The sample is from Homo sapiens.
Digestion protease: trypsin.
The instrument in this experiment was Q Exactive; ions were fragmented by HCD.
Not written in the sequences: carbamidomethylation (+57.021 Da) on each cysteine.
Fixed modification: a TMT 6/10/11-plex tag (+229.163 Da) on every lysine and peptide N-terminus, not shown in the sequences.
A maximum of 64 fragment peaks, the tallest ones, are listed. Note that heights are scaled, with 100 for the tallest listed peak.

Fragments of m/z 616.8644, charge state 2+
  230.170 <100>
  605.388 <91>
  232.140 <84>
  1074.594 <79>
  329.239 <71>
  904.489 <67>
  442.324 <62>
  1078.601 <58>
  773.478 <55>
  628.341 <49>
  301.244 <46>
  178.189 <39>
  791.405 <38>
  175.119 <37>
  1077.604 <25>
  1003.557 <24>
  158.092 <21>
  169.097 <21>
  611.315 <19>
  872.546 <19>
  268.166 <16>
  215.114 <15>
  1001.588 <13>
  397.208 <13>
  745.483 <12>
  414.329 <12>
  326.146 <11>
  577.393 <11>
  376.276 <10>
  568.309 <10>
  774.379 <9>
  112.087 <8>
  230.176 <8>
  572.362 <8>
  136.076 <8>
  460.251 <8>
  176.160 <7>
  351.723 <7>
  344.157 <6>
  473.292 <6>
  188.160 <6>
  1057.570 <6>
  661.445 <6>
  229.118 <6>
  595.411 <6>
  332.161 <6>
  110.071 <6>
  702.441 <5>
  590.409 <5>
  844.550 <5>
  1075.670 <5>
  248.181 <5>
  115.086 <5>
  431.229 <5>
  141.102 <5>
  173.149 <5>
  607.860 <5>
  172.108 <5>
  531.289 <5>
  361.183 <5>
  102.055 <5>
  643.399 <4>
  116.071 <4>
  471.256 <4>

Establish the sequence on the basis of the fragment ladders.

Precursor m/z 616.8644, charge 2+, neutral mass 1231.714 Da.

The y series is read from the C-terminus and starts from water plus a proton (19.018):
y1 175.119: +156.101 = R
y2 232.140: +57.021 = G
y3 361.183: +129.043 = E
y4 460.251: +99.068 = V
y5 531.289: +71.038 = A
y6 628.341: +97.052 = P
y7 791.405: +163.064 = Y
y8 904.489: +113.084 = L/I
From the end of the y ladder to the whole peptide (MH+): 328.23 = V with the terminal +229.16

With a proton (1.007) as the starting point, the b ladder from the N-terminus reads:
b1 329.239: +328.232 = V with the terminal +229.16
b2 442.324: +113.085 = L/I
b3 605.388: +163.064 = Y
b4 702.441: +97.053 = P
b5 773.478: +71.037 = A
b6 872.546: +99.068 = V
b7 1001.588: +129.042 = E
From the final b ion to the whole peptide (MH+ minus water): 213.12 = a gap that may be G + R, or N + V (this step gives no order)

The peptide matched here is VIYPAVEGR; its mass is calculated as 1231.713 Da. The masses do not tell L from I, so that choice is not read from the ladders.

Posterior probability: 99%
Fragment ions: imm E (102.055), imm R-NH3 (112.087), imm Y (136.076), int PA-CO (141.102), y1-NH3 (158.092), int PA (169.097), y1 (175.119), y2-NH3 (215.114), int VE (229.118), whole tag (230.170), y2 (232.140), int PAV (268.166), a1 (301.244), b1 (329.239), int YPA (332.161), y3-NH3 (344.157), y3 (361.183), int PAVE (397.208), a2 (414.329), int YPAV (431.229), b2 (442.324), y4 (460.251), y5 (531.289), a3 (577.393), b3 (605.388), precursor-H2O^2+ (607.860), y6-NH3 (611.315), y6 (628.341), b4 (702.441), a5 (745.483), b5 (773.478), y7-NH3 (774.379), y7 (791.405), a6 (844.550), b6 (872.546), y8 (904.489), b7 (1001.588)